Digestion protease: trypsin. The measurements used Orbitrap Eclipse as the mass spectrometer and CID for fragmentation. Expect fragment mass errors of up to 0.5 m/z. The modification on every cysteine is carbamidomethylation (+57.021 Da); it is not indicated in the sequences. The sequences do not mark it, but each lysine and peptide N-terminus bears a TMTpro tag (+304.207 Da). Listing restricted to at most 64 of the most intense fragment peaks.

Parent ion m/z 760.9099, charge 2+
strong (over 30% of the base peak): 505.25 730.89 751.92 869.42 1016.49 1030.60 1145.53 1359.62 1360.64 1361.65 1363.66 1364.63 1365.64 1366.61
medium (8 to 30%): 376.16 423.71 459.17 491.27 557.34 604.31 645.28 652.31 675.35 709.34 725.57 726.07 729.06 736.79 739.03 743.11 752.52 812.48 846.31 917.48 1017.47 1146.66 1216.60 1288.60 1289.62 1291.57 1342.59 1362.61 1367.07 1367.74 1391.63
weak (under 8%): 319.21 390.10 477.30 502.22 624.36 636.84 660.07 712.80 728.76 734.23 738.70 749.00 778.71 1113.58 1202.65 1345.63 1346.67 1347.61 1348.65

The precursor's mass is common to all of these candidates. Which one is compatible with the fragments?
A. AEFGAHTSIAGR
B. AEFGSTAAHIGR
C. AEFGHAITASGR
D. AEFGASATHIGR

Candidate C: AEFGHAITASGR. The b and y ion matches total 14 for A, 13 for B, 21 for C and 11 for D.

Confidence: 0.99
Explained peaks: {"319.21": "y3", "390.10": "y4", "491.27": "y5", "604.31": "y6", "675.35": "y7", "812.48": "y8", "869.42": "y9", "1016.49": "y10", "1145.53": "y11", "376.16": "b1", "505.25": "b2", "652.31": "b3", "709.34": "b4", "846.31": "b5", "917.48": "b6", "459.17": "b6^2+", "1030.60": "b7", "1202.65": "b9", "645.28": "b10^2+", "1346.67": "b11", "1113.58": "b8-H2O", "477.30": "a2", "624.36": "a3", "751.92": "prec-H2O^2+", "1017.47": "y10 iso1", "1146.66": "y11 iso1"}